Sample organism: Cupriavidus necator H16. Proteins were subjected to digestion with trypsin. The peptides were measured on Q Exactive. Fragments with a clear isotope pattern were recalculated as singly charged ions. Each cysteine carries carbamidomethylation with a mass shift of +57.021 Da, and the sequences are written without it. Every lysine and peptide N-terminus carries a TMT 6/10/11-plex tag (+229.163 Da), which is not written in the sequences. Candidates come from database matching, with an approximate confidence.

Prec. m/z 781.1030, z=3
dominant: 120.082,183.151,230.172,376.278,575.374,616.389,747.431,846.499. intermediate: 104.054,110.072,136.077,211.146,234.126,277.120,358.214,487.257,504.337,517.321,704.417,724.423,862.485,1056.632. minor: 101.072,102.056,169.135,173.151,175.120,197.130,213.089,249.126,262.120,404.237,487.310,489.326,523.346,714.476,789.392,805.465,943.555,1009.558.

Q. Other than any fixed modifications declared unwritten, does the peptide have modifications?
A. No, none to report.

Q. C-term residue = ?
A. Lysine, symbol K.

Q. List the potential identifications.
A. SSLVMVPIFEFGTEAQK
Match confidence: 0.99

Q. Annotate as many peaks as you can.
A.
| m/z | ion |
|---|---|
| 101.072 | Q immonium |
| 102.056 | E immonium |
| 104.054 | M immonium |
| 120.082 | F immonium |
| 169.135 | internal-VP-CO |
| 183.151 | internal-PI-CO |
| 197.130 | internal-VP |
| 211.146 | internal-PI |
| 230.172 | intact tag |
| 249.126 | internal-FE-CO |
| 277.120 | internal-FE |
| 358.214 | internal-PIF |
| 376.278 | y1 |
| 404.237 | b2 |
| 487.257 | internal-PIFE |
| 487.310 | y2-NH3 |
| 489.326 | a3 |
| 504.337 | y2 |
| 517.321 | b3 |
| 575.374 | y3 |
| 616.389 | b4 |
| 704.417 | y4 |
| 747.431 | b5 |
| 805.465 | y5 |
| 846.499 | b6 |
| 862.485 | y6 |
| 943.555 | b7 |
| 1009.558 | y7 |
| 1056.632 | b8 |